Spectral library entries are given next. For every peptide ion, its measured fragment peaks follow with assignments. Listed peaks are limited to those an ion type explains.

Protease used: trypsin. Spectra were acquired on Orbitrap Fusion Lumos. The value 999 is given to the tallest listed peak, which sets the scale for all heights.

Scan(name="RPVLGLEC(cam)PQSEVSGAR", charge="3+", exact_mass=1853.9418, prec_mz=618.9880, m_z=[930.462, 765.461, 705.350, 925.491, 636.418, 897.496, 913.442, 489.277, 133.043, 523.335, 737.465, 390.208, 226.118, 816.380, 1220.615, 833.409, 1090.500, 175.119, 608.423], i=[999, 938, 773, 586, 314, 301, 269, 242, 213, 200, 191, 189, 187, 157, 152, 128, 126, 103, 91], label=["y9", "b7", "y7", "b8", "b6", "a8", "y9-NH3", "y5", "immonium C(cam)", "b5", "a7", "y4", "PQ internal", "y8-NH3", "b11-NH3", "y8", "y10", "y1", "a6"])
Confidence: 99%

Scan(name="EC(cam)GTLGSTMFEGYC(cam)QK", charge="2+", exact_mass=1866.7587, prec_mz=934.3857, m_z=[655.285, 435.201, 1307.537, 272.070, 931.397, 430.139, 784.328, 334.139, 329.090, 1062.428, 598.264, 290.079, 1163.491, 289.096, 1250.505, 258.145, 277.118, 600.241, 418.171, 133.043, 275.171], i=[999, 949, 869, 715, 683, 661, 467, 411, 359, 349, 320, 270, 250, 235, 226, 207, 196, 194, 186, 184, 182], label=["y5", "y3", "y11", "b2-H2O", "y7", "b4-H2O", "y6", "FEG internal", "b3-H2O", "y8", "y4", "b2", "y9", "C(cam)Q internal", "y10", "y2-NH3", "FE internal", "b6-H2O", "y3-NH3", "immonium C(cam)", "y2"])
Confidence: 99%